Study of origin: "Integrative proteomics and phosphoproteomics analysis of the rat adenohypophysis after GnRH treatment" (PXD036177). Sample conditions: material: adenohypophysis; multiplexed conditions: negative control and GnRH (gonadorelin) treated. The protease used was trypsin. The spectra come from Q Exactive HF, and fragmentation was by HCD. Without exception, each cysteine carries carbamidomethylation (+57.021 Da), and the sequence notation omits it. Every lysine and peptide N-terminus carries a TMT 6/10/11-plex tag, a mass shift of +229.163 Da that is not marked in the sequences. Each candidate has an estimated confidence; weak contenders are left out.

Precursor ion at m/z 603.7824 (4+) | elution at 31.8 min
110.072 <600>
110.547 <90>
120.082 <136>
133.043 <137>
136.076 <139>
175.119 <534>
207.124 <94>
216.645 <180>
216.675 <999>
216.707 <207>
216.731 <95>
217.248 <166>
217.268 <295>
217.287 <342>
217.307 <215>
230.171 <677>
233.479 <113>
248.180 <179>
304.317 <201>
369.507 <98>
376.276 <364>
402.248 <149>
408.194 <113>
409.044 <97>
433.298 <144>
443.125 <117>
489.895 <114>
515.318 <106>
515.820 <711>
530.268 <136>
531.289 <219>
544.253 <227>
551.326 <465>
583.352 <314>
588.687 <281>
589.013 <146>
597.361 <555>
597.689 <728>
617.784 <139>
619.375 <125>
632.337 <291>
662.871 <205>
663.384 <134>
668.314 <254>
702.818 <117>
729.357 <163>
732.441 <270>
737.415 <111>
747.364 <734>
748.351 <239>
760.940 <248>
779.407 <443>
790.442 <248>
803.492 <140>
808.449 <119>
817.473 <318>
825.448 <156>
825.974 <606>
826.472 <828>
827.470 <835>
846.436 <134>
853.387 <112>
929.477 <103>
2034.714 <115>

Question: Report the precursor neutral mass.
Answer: M = (m/z − 1.00728) × 4 = 2411.100 Da.

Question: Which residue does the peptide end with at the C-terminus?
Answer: R, arginine.

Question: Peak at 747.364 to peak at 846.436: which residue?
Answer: A gap of 99.072 fits valine (V), residue mass 99.068.

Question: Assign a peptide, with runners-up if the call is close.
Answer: HYCYPHFTCAVDTENIR (firm, 99%)

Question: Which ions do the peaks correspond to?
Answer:
| m/z | ion |
|---|---|
| 110.072 | H immonium |
| 120.082 | F immonium |
| 133.043 | C(cam) immonium |
| 136.076 | Y immonium |
| 175.119 | y1 |
| 230.171 | whole tag |
| 402.248 | y3 |
| 531.289 | y4 |
| 544.253 | b6²⁺ |
| 617.784 | b7²⁺ |
| 632.337 | y5 |
| 668.314 | b8²⁺ |
| 729.357 | y6-H2O |
| 747.364 | y6 |
| 846.436 | y7 |
| 853.387 | b4 |